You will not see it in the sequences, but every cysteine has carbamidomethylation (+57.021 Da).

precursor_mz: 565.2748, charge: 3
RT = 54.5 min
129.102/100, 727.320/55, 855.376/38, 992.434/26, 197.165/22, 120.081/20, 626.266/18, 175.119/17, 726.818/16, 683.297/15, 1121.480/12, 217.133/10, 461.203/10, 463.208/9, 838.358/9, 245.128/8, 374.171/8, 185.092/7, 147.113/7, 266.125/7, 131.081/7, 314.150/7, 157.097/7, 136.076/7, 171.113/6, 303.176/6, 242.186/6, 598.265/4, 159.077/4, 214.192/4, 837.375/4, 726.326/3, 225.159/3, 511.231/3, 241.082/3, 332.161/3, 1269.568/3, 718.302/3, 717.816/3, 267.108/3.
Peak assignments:
- y1+, 175.119
- y2+, 303.176
- y3+, 463.208
- y4+, 626.266
- y5+, 727.320
- y6+, 855.376
- y7+, 992.434
- y8+, 1121.480
- y10++, 683.297
- y11++, 726.818
- b2+, 242.186
- y6-H2O+, 837.375
- y6-NH3+, 838.358
- y11-H2O++, 717.816
- y11-NH3++, 718.302
- b2-NH3+, 225.159
- a2+, 214.192
- int SP-CO, 157.097
- int SP, 185.092
- int PF-CO, 217.133
- int PF, 245.128
- int HQ, 266.125
- int EH, 267.108
- int SPF-H2O, 314.150
- int SPF, 332.161
- int PFE, 374.171
- int SPFE, 461.203
- int PFEH, 511.231
- imm F, 120.081
- imm Y, 136.076
Sequence: KISPFEHQTYCQR [very strong, 99%]
Mods: only the fixed ones | Elemental formula: C74H112N22O22S | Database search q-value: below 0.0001 | Neutral mass: 1692.803 Da | Stretches of unproven order: K1-I2, P4-F5

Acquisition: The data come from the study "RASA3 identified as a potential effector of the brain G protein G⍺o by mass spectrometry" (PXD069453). The sample derives from Mus musculus. Experimental condition: material: whole brain lysate immunoprecipitate; treatment: control IgG IP; extract: gel plug in-gel tryptic digest. For digestion, trypsin was used. Source instrument: Q Exactive Plus.